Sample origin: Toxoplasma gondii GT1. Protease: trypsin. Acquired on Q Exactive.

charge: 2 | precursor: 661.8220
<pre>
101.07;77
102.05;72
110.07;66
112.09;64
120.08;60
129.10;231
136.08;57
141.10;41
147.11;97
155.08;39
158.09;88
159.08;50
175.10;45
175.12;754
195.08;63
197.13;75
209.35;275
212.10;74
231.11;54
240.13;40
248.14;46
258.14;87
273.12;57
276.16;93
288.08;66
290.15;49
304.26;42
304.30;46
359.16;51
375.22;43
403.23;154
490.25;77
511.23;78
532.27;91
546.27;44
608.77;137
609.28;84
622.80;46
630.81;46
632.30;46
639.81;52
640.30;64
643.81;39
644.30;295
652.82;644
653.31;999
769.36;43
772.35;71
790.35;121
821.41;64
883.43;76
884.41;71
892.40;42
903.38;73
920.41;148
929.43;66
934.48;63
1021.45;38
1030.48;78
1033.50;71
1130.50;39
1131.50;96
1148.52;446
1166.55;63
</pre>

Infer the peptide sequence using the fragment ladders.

Neutral mass 1321.629 Da (precursor m/z 661.8220, 2+).

Series: y; read from: C-terminus; start: water plus a proton (19.018):
y1 175.12: +156.10 = R
y2 290.15: +115.03 = D
y3 403.23: +113.08 = L/I
y4 532.27: +129.04 = E
y6 790.35: +258.08 = possibly E + E
From the last y ion up to MH+: 532.29 = a gap of unknown composition

b fragments, read from the N-terminus, starting with one proton (1.007):
b(n) 920.41: +919.40 = a gap of unknown composition
b(n) 1033.50: +113.09 = L/I
b(n) 1148.52: +115.02 = D
Delta mass, final b ion to full peptide (MH+ minus water): 156.11 = R

The steps fix <gap 532.29><gap 258.08>ELDR, where a mass stands for residues that they leave open. L stands for leucine or isoleucine, which have the same mass.

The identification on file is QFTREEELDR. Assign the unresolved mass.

532.29 = QFTR (calculated 532.276)
258.08 = EE (calculated 258.085)
The peptide's calculated mass is 1321.626 Da.

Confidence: firm
Annotated peaks: parent-NH3++ at 653.31; y1+ at 175.12; parent-H2O++ at 652.82; b9+ at 1148.52; y3+ at 403.23; b7+ at 920.41; y6+ at 790.35; b9-NH3+ at 1131.50; y4+ at 532.27; y1-NH3+ at 158.09; y8-NH3+ at 1030.48; a1+ at 101.07; b7-NH3+ at 903.38; imm E at 102.05; y6-H2O+ at 772.35; b8+ at 1033.50; y7-NH3+ at 929.43; imm R-NH3 at 112.09; imm F at 120.08; y2-NH3+ at 273.12; y2+ at 290.15; a2+ at 248.14